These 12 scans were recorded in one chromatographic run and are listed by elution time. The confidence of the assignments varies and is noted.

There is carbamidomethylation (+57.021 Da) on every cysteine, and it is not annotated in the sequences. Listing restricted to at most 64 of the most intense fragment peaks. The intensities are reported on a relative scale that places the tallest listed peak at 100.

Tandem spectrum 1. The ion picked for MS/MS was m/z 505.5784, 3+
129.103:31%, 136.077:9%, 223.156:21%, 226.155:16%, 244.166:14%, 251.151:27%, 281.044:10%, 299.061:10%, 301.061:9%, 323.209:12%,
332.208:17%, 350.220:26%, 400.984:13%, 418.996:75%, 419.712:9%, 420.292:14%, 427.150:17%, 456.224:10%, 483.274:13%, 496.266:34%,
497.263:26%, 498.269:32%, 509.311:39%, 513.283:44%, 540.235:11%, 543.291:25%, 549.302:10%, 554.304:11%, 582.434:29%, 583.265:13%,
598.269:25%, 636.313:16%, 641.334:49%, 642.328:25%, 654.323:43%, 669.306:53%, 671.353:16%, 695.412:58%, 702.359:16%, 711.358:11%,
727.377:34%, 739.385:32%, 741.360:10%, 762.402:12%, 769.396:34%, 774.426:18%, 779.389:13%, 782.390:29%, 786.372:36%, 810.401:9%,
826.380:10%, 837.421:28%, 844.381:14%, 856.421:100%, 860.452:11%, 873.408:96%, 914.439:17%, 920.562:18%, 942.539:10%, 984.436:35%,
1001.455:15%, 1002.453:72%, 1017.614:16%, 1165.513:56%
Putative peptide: HLVYESDQNKD(-18.01)GK
Probability correct: 0.75
Identified fragments: 543.29: y(5) | 671.35: y(6) | 786.37: y(7) | 873.41: y(8) | 1002.45: y(9) | 1165.51: y(10) | 583.27: y(10)^2+ | 251.15: b(2) | 350.22: b(3) | 513.28: b(4) | 642.33: b(5) | 844.38: b(7) | 129.10: y(1)-H2O | 654.32: y(6)-NH3 | 984.44: y(9)-H2O | 332.21: b(3)-H2O | 826.38: b(7)-H2O | 223.16: a(2) | 136.08: imm Y

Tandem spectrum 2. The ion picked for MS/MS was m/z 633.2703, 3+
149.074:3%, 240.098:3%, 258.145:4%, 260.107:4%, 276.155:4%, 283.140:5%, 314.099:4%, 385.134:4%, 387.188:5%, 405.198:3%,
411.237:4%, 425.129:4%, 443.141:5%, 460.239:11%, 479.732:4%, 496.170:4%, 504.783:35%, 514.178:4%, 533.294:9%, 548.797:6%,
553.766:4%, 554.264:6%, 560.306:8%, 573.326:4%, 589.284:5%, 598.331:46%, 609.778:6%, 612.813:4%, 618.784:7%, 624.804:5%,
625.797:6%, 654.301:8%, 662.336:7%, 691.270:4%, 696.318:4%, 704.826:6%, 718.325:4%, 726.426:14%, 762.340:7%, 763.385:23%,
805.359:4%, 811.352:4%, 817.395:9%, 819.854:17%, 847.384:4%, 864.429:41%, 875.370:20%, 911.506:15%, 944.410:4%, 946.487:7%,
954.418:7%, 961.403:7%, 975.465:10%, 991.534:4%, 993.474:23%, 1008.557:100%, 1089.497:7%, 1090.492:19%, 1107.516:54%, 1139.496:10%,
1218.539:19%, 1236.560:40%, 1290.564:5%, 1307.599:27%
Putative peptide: MQN(+0.98)DTAENETTEKEEK
Probability correct: 0.99
Protein: Caldesmon (CALD1, Q05682)
Position in protein: 137-152
Organism: Homo sapiens
Identified fragments: 276.16: y(2) | 405.20: y(3) | 533.29: y(4) | 662.34: y(5) | 763.39: y(6) | 864.43: y(7) | 993.47: y(8) | 1107.52: y(9) | 554.26: y(9)^2+ | 1236.56: y(10) | 618.78: y(10)^2+ | 1307.60: y(11) | 654.30: y(11)^2+ | 704.83: y(12)^2+ | 762.34: y(13)^2+ | 819.85: y(14)^2+ | 260.11: b(2) | 258.15: y(2)-H2O | 387.19: y(3)-H2O | 975.47: y(8)-H2O | 1089.50: y(9)-H2O | 1090.49: y(9)-NH3 | 1218.54: y(10)-H2O | 609.78: y(10)-H2O^2+ | 1290.56: y(11)-NH3 | 696.32: y(12)-NH3^2+ | 875.37: y(15)-NH3^2+ | 460.24: int TTEK

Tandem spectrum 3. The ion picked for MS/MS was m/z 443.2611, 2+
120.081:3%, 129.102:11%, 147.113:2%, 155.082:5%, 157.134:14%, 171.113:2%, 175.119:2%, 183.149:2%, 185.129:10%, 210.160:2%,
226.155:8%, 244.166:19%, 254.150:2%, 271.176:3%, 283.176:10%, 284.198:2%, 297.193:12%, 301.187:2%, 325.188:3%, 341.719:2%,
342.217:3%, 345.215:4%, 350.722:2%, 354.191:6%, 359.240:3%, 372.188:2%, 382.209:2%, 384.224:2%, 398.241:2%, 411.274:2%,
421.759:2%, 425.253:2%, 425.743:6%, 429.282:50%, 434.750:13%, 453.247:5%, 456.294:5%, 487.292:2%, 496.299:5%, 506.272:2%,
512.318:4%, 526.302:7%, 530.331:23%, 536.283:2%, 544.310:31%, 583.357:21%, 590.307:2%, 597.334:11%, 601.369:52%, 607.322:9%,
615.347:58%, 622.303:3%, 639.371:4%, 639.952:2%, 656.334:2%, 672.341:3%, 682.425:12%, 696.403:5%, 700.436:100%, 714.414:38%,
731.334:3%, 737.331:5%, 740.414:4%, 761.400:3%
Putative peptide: (+43.01)-KVAGAATPK
Probability correct: 0.90
Protein: Histone H1.3 (H1-3, P16402)
Position in protein: 141-149
Organism: Homo sapiens
Identified fragments: 147.11: y(1) | 244.17: y(2) | 345.22: y(3) | 487.29: y(5) | 544.31: y(6) | 615.35: y(7) | 714.41: y(8) | 271.18: b(2) | 342.22: b(3) | 129.10: y(1)-H2O | 226.16: y(2)-H2O | 398.24: y(4)-H2O | 526.30: y(6)-H2O | 597.33: y(7)-H2O | 696.40: y(8)-H2O | 254.15: b(2)-NH3 | 325.19: b(3)-NH3 | 382.21: b(4)-NH3 | 453.25: b(5)-NH3 | 434.75: prec-NH3^2+

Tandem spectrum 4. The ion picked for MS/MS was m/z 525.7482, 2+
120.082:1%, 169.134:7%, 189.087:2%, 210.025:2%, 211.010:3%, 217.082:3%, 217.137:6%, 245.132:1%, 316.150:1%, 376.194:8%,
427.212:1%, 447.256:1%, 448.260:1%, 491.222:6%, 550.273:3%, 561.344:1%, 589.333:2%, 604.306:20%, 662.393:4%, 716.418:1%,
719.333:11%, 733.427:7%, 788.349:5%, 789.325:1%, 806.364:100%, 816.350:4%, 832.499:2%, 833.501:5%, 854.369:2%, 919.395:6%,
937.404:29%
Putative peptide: LMSN(+0.98)LDSNR
Probability correct: 0.99
Protein: Protein S100-A4 (S100A4, P26447)
Position in protein: 58-66
Organism: Homo sapiens
Identified fragments: 376.19: y(3) | 491.22: y(4) | 604.31: y(5) | 719.33: y(6) | 806.36: y(7) | 937.40: y(8) | 245.13: b(2) | 788.35: y(7)-H2O | 919.40: y(8)-H2O | 217.14: a(2) | 316.15: int SN(+0.98)L

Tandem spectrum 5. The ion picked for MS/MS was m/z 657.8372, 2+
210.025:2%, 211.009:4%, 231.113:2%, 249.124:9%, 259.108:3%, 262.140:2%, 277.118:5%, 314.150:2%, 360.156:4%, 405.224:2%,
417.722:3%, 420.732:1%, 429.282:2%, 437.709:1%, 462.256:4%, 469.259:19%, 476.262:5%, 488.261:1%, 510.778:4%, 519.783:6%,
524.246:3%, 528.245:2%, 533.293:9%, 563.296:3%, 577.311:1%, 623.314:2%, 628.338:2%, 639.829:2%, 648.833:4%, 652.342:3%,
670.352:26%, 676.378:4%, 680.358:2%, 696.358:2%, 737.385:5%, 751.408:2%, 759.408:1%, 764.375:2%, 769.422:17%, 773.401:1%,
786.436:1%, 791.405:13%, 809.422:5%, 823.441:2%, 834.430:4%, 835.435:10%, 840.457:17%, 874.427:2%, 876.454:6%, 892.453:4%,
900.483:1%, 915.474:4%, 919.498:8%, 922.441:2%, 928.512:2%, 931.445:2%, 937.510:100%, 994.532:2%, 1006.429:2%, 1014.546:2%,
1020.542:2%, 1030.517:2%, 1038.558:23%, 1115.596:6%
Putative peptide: EFTPAVHASLDK
Probability correct: 0.99
Protein: Hemoglobin subunit alpha (HBA1, P69905)
Position in protein: 117-128
Organism: Homo sapiens
Specificity: one end was not made by the enzyme
Identified fragments: 262.14: y(2) | 462.26: y(4) | 533.29: y(5) | 670.35: y(6) | 769.42: y(7) | 840.46: y(8) | 420.73: y(8)^2+ | 937.51: y(9) | 469.26: y(9)^2+ | 1038.56: y(10) | 519.78: y(10)^2+ | 277.12: b(2) | 652.34: y(6)-H2O | 751.41: y(7)-H2O | 919.50: y(9)-H2O | 1020.54: y(10)-H2O | 510.78: y(10)-H2O^2+ | 259.11: b(2)-H2O | 360.16: b(3)-H2O | 528.25: b(5)-H2O | 764.38: b(7)-H2O | 922.44: b(9)-H2O | 249.12: a(2) | 648.83: prec-H2O^2+ | 405.22: int PAVH | 476.26: int PAVHA | 563.30: int PAVHAS

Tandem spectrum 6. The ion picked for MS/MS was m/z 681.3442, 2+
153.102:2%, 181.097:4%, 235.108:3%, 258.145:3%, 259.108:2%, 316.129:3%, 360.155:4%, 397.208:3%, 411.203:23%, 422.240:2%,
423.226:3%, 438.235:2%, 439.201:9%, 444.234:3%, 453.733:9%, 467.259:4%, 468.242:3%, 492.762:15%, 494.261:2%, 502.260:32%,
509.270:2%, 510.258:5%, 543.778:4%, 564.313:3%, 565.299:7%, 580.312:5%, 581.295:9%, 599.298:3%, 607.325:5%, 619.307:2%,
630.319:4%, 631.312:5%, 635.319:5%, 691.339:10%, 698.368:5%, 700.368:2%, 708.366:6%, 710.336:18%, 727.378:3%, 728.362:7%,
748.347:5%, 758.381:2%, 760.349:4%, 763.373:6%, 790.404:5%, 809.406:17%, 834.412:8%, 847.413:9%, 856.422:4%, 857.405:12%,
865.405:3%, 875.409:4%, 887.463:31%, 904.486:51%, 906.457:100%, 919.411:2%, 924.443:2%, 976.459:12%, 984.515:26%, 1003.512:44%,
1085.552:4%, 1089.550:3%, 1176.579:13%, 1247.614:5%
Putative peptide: no confident match

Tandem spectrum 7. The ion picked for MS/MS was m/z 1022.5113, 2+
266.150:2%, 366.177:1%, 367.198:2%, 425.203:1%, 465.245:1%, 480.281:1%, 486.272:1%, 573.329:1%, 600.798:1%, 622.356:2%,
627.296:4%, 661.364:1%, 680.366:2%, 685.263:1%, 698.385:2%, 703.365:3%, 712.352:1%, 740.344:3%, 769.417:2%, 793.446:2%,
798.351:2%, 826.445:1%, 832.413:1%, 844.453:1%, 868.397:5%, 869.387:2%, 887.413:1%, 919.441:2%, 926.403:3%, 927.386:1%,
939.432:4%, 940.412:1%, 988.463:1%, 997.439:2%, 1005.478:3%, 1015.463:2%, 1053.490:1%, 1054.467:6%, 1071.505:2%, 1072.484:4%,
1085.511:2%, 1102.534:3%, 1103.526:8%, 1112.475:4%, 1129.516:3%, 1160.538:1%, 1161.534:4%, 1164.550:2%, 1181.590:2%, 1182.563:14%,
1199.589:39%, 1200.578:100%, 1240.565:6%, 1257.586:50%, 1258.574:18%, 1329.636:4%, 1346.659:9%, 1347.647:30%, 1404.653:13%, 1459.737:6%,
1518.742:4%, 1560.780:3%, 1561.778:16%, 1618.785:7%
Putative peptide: ANPTVTLFPPSSEELQ(+0.98)ANK
Probability correct: 0.45
Other possibilities: ANPTVTLFPPSSEELQAN(+0.98)K, probability 0.35
Too few site-determining ions to place the modification firmly.
Identified fragments for the first candidate: 703.37: y(6) | 832.41: y(7) | 919.44: y(8) | 1103.53: y(10) | 1200.58: y(11) | 600.80: y(11)^2+ | 1347.65: y(12) | 1561.78: y(14) | 844.45: b(8) | 988.46: y(9)-H2O | 1085.51: y(10)-H2O | 1182.56: y(11)-H2O | 1329.64: y(12)-H2O | 366.18: b(4)-H2O | 465.25: b(5)-H2O | 680.37: b(7)-NH3 | 826.45: b(8)-H2O

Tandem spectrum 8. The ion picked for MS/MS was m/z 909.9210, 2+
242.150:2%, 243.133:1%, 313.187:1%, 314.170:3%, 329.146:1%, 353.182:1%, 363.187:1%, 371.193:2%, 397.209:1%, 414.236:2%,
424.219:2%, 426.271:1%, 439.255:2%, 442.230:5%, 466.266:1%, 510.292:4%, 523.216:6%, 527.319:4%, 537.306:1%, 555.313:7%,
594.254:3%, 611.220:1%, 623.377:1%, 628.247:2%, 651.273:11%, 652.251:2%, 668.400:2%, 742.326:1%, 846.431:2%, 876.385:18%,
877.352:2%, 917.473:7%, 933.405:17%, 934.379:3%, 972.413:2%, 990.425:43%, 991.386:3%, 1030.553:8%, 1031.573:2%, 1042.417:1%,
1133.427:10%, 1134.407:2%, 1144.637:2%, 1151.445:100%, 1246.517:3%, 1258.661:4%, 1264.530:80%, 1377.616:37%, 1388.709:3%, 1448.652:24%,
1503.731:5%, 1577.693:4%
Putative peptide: no peptide assigned

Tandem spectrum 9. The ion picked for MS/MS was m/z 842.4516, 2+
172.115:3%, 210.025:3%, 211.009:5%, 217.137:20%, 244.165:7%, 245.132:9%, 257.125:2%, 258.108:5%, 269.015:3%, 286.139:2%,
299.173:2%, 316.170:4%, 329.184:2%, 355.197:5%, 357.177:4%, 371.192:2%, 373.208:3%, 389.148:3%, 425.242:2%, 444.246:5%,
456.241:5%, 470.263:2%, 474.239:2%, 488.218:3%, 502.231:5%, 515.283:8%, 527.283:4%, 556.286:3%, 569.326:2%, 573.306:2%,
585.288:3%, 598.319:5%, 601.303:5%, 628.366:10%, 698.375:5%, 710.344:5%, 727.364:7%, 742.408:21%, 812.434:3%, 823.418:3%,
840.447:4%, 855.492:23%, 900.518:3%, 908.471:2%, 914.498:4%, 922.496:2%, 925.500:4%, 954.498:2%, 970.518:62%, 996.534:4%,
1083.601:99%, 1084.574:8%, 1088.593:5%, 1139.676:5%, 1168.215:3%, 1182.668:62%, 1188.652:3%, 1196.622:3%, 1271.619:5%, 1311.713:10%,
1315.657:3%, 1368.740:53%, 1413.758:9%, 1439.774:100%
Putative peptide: MIAGQ(+0.98)VLDINLAAEPK
Probability correct: 0.99
Protein: Heterogeneous nuclear ribonucleoproteins C1/C2 (HNRNPC, P07910)
Position in protein: 74-89
Organism: Homo sapiens
Identified fragments: 244.17: y(2) | 373.21: y(3) | 444.25: y(4) | 515.28: y(5) | 628.37: y(6) | 742.41: y(7) | 855.49: y(8) | 970.52: y(9) | 1083.60: y(10) | 1182.67: y(11) | 1368.74: y(13) | 1439.77: y(14) | 245.13: b(2) | 316.17: b(3) | 502.23: b(5) | 601.30: b(6) | 1311.71: b(13) | 355.20: y(3)-H2O | 217.14: a(2) | 474.24: a(5) | 573.31: a(6) | 258.11: int AGQ(+0.98) | 286.14: int GQ(+0.98)V | 299.17: int NLA | 357.18: int AGQ(+0.98)V | 371.19: int IAGQ(+0.98)

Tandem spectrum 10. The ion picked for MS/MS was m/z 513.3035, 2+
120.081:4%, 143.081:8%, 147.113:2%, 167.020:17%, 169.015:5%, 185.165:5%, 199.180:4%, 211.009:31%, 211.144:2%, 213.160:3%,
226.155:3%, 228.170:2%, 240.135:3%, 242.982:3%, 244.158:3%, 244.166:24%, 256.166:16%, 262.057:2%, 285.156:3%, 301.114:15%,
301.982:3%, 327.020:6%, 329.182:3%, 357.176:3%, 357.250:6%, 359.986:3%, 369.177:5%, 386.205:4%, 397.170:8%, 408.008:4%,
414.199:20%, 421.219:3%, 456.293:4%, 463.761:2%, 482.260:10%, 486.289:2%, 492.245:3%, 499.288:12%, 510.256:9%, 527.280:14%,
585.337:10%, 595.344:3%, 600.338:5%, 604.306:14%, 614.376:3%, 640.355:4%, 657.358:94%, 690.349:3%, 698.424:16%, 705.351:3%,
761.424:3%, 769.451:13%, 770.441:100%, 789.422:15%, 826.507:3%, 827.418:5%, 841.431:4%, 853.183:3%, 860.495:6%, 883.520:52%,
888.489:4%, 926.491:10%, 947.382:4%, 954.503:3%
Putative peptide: (+43.01)-VILGNELPK
Probability correct: 0.85
Protein: Proteasome subunit beta type-9 (PSMB9, P28065)
Position in protein: 207-215
Organism: Homo sapiens
Identified fragments: 147.11: y(1) | 244.17: y(2) | 357.25: y(3) | 486.29: y(4) | 600.34: y(5) | 657.36: y(6) | 329.18: y(6)^2+ | 770.44: y(7) | 883.52: y(8) | 143.08: b(1) | 256.17: b(2) | 226.16: y(2)-H2O | 228.17: a(2) | 211.14: int LP | 285.16: int LGN | 301.11: int GNE | 357.18: int NEL | 414.20: int LGNE

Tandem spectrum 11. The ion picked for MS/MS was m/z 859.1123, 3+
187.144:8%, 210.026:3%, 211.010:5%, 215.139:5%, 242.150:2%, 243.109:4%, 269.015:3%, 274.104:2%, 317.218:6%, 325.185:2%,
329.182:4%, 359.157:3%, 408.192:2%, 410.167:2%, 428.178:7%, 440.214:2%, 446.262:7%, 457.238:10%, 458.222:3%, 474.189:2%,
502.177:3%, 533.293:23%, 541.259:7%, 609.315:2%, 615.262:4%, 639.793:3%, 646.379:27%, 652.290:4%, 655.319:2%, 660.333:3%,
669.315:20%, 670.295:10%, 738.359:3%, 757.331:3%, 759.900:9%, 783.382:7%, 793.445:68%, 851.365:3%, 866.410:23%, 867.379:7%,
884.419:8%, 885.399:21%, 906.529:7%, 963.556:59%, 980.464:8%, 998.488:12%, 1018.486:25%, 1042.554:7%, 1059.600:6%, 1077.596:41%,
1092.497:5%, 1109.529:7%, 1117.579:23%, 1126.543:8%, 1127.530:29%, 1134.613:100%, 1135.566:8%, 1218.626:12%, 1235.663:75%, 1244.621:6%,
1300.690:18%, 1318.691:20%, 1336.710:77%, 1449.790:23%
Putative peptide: TLNQ(+0.98)PDSQLQLTTGNGLFLSEGLK
Probability correct: 0.75
Other possibilities: TLNQPDSQ(+0.98)LQLTTGNGLFLSEGLK, probability 0.15
Too few site-determining ions to place the modification firmly.
Protein: Alpha-1-antitrypsin (SERPINA1, P01009)
Position in protein: 126-149
Organism: Homo sapiens
Identified fragments for the first candidate: 317.22: y(3) | 446.26: y(4) | 533.29: y(5) | 646.38: y(6) | 793.45: y(7) | 906.53: y(8) | 963.56: y(9) | 1077.60: y(10) | 1134.61: y(11) | 1235.66: y(12) | 1336.71: y(13) | 1449.79: y(14) | 215.14: b(2) | 329.18: b(3) | 458.22: b(4) | 670.30: b(6) | 757.33: b(7) | 885.40: b(8) | 998.49: b(9) | 1126.54: b(10) | 1117.58: y(11)-NH3 | 1218.63: y(12)-NH3 | 1318.69: y(13)-H2O | 440.21: b(4)-H2O | 652.29: b(6)-H2O | 867.38: b(8)-H2O | 980.46: b(9)-H2O | 187.14: a(2) | 242.15: int QL | 274.10: int SEG | 428.18: int PDSQ | 457.24: int SQLQ | 541.26: int PDSQL

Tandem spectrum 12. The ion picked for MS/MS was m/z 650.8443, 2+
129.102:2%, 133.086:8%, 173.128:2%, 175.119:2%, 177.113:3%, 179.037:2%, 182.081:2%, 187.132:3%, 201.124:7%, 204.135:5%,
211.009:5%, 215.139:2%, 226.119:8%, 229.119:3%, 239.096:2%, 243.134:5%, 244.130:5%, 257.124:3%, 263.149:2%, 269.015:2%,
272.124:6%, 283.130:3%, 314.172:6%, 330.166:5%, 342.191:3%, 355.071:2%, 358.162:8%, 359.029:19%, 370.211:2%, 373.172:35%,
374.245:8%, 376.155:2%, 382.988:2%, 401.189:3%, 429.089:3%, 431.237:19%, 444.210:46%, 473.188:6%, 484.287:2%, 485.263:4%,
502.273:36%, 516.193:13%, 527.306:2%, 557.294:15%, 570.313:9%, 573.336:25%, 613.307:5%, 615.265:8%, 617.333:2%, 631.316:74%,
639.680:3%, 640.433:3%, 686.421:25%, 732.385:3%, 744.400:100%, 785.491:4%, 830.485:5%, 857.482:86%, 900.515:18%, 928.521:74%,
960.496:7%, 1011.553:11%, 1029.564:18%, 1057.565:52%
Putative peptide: (+43.01)-SIEALLEAGQAR
Probability correct: 0.90
Protein: Ribosome-binding protein 1 (RRBP1, Q9P2E9)
Position in protein: 959-970
Organism: Homo sapiens
Identified fragments: 175.12: y(1) | 431.24: y(4) | 502.27: y(5) | 631.32: y(6) | 744.40: y(7) | 857.48: y(8) | 928.52: y(9) | 1057.57: y(10) | 244.13: b(2) | 373.17: b(3) | 444.21: b(4) | 557.29: b(5) | 613.31: y(6)-H2O | 226.12: b(2)-H2O | 215.14: int IE-CO | 243.13: int IE | 257.12: int AGQ | 314.17: int IEA

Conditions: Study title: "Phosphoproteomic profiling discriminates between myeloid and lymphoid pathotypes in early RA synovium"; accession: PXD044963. The sample was prepared from Homo sapiens. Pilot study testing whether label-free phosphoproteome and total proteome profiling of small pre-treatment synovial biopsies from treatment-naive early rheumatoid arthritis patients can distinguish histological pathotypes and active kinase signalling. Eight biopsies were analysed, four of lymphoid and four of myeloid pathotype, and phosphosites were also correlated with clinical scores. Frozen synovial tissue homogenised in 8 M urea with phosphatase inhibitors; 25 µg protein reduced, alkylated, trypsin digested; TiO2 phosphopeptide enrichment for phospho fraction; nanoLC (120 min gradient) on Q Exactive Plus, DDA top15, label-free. Conditions of this sample: material: synovial tissue biopsy; clinical group: rheumatoid arthritis, lymphoid pathotype; treatment: none (treatment-naive); extract: total proteome. The sample was digested using trypsin.